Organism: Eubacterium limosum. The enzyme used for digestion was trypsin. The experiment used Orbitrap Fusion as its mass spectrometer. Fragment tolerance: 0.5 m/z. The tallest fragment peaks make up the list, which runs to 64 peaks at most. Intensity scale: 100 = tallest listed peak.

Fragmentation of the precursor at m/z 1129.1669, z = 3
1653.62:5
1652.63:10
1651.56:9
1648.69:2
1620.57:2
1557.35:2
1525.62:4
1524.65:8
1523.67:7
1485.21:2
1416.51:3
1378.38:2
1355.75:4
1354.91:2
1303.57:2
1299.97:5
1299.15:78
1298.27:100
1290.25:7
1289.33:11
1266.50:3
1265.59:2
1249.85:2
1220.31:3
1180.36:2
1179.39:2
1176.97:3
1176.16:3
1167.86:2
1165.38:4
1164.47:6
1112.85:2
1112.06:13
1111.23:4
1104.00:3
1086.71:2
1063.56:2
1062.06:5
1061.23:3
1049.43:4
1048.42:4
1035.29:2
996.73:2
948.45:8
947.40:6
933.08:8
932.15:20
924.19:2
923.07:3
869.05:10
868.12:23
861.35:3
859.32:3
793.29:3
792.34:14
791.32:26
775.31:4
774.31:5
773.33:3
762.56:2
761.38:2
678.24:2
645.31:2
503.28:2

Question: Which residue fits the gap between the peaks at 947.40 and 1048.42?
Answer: The gap amounts to 101.02; the matching residue is threonine (T) at residue mass 101.05.

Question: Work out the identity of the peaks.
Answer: 503.28 y4, 678.24 b5, 761.38 y6, 773.33 b6-H2O, 774.31 b6-NH3, 791.32 b6, 792.34 b6+i, 868.12 y15^2, 932.15 y16^2, 947.40 y8, 1048.42 y9, 1104.00 b18^2, 1164.47 b9, 1165.38 b9+i, 1176.16 y20^2, 1179.39 y10, 1180.36 y10+i, 1265.59 b10, 1289.33 y22-H2O^2, 1298.27 y22^2, 1523.67 b12, 1524.65 b12+i, 1651.56 b13, 1652.63 b13+i

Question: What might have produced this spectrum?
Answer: QYQEEIPFETEEQPTDELMTGEEEEVQK
Estimated probability: 99%